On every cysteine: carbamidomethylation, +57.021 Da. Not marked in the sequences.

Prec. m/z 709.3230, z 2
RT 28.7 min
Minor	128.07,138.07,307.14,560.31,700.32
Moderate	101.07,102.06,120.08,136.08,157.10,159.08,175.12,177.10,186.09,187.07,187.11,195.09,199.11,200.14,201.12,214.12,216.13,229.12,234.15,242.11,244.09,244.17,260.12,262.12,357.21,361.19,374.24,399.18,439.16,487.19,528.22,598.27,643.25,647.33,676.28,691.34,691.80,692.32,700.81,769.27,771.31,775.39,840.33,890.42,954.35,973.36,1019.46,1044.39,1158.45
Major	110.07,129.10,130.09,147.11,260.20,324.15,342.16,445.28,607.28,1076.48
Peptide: GFHGEDQSDANLK (confident, 99%)
PTMs: none
Formula: C59H88N18O23
Calculated mass: 1416.6270 Da
Matched intensity: 80%
Protein match: Methylcrotonoyl-CoA carboxylase subunit alpha, mitochondrial (mccc-1, O45430)
Precursor neutral mass: 1416.631 Da
Residues whose order the peaks leave open: G1-F2
Assignments:
ion	m/z
y1	147.11
y2	260.20
y3	374.24
y4	445.28
y5	560.31
y6	647.33
y7	775.39
y8	890.42
y9	1019.46
y10	1076.48
y11(2+)	607.28
b3	342.16
b4	399.18
b5	528.22
b6	643.25
b7	771.31
b9	973.36
b9(2+)	487.19
b10	1044.39
b11	1158.45
y1-18	129.10
y1-17	130.09
y3-17	357.21
y11-18(2+)	598.27
b3-18	324.15
b8-18	840.33
a2	177.10
prec-18(2+)	700.32
prec-17(2+)	700.81
GE-28 internal	159.08
AN internal	186.09
GE internal	187.07
HG internal	195.09
DQ internal	244.09
HGED internal	439.16
immonium Q	101.07
immonium E	102.06
immonium H	110.07
immonium F	120.08

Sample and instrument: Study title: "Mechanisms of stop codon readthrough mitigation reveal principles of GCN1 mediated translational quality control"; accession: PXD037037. The study covers Caenorhabditis elegans and Homo sapiens. Proteolysis: trypsin. Fragmentation: HCD; instrument: Q Exactive HF.